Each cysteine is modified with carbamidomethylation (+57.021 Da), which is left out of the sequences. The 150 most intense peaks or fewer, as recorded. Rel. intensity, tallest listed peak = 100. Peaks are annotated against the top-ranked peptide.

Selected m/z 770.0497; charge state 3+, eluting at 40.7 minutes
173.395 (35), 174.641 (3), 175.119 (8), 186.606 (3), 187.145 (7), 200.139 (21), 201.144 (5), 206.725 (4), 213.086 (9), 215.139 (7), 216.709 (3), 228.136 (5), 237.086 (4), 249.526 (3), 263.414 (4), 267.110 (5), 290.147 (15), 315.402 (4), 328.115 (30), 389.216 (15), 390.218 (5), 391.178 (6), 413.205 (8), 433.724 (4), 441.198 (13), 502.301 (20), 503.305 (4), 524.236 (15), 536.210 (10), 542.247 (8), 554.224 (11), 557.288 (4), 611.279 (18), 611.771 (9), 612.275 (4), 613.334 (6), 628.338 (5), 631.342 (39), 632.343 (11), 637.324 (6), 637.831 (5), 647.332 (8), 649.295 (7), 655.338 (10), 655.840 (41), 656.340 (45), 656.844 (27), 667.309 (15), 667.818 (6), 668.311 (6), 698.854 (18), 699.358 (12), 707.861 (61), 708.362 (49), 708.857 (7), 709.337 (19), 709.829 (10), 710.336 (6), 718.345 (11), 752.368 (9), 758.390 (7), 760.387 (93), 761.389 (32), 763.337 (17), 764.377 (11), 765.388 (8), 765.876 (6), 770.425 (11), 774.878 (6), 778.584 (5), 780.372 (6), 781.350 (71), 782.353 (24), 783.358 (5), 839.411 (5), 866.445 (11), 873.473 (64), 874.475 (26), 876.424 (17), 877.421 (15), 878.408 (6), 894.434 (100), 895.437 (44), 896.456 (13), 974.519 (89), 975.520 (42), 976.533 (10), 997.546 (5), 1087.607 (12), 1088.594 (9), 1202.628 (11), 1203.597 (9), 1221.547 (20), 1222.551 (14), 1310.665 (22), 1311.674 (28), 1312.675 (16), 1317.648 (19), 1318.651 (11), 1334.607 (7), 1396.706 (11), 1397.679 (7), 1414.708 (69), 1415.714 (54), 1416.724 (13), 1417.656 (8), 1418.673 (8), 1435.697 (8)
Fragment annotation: 175.119 y1 | 290.147 y2 | 389.216 y3 | 502.301 y4 | 631.342 y5 | 760.387 y6 | 873.473 y7 | 974.519 y8 | 1087.607 y9 | 1202.628 y10 | 1317.648 y11 | 1414.708 y12 | 707.861 y12(2+) | 267.110 b2 | 554.224 b5 | 667.309 b6 | 781.350 b7 | 391.178 b7(2+) | 894.434 b8 | 1221.547 b11 | 611.279 b11(2+) | 1334.607 b12 | 1435.697 b13 | 718.345 b13(2+) | 774.878 b14(2+) | 839.411 b15(2+) | 613.334 y5-H2O | 1396.706 y12-H2O | 1397.679 y12-NH3 | 698.854 y12-H2O(2+) | 536.210 b5-H2O | 649.295 b6-H2O | 763.337 b7-H2O | 876.424 b8-H2O | 1417.656 b13-H2O | 709.337 b13-H2O(2+) | 709.829 b13-NH3(2+) | 765.876 b14-H2O(2+) | 866.445 a8 | 764.377 precursor-NH3(3+) | 187.145 int LT-CO | 200.139 int LN-CO | 213.086 int PD | 215.139 int LT | 228.136 int LN | 328.115 int PDD | 441.198 int LPDD | 542.247 int PDDLT | 201.144 int LN-CO 13C | 390.218 y3 13C | 503.305 y4 13C | 632.343 y5 13C | 668.311 b6 13C | 699.358 y12-H2O(2+) 13C | 708.362 y12(2+) 13C | 710.336 b13-NH3(2+) 13C | 761.389 y6 13C | 782.353 b7 13C | 783.358 b7 13C2 | 874.475 y7 13C | 877.421 b8-H2O 13C | 895.437 b8 13C | 975.520 y8 13C | 1222.551 b11 13C | 1318.651 y11 13C | 1415.714 y12 13C | 1416.724 y12 13C2
Assignment: Q(deam)HASELNLPDDLTLEELVDR [98%]
Calculated monoisotopic mass: 2307.1230 Da | Error: +1.8 ppm | Matched intensity: 76% | Cleavages seen: 16 of 19 | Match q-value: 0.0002 | Protein match: Esterase EstB (estB, A0A0D8FW47) | Position in protein: 157-176 | Taxon: Ferrimicrobium acidiphilum | Precursor neutral mass: 2307.127 Da | Order not shown by the fragments: Q1-H2, A3-E5

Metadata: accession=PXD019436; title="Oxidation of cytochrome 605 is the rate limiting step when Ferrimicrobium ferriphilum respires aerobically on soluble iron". Sample source (organism): Ferrimicrobium acidiphilum DSM 19497. Recorded for this sample: run type: fraction series; strain: DSM 19497; material: cells; fraction: basic reverse phase fraction 07. Proteins were proteolysed with trypsin. Peptides were fragmented with HCD and the spectra were recorded on Orbitrap Fusion.